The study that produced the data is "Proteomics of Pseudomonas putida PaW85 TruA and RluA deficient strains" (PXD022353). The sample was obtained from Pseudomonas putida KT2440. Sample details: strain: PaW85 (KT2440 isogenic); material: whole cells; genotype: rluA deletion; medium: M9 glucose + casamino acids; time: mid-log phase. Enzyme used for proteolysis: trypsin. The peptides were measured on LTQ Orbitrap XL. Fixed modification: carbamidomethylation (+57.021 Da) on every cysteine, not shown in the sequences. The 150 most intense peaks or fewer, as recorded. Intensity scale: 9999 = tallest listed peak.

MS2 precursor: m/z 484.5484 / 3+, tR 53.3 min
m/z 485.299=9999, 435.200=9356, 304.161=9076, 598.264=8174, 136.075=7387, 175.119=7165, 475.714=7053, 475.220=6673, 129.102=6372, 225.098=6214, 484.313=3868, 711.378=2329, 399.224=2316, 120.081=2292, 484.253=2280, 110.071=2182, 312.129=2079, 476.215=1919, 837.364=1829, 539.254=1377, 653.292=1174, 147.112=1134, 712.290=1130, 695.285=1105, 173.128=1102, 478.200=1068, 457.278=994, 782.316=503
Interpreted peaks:
- 175.12: y1 +R
- 304.16: y2 +E
- 435.20: y3 +M
- 598.26: y4 +Y
- 225.10: b2 +SH
- 312.13: b3 +S
- 539.25: b6 +IGG
- 653.29: b7 +N
- 695.29: y5-NH3
- 782.32: y6-NH3
- 110.07: imm H
- 136.08: imm Y
What it could be:
1) SHSIGGNSNYMER | 0.99
PTMs: none; Precursor mass error: -1.8 ppm; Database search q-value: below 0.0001; Organism: Pseudomonas putida; Measured neutral mass: 1450.623 Da; Residues the ladder does not order: S1-H2, I4-G6, S8-N9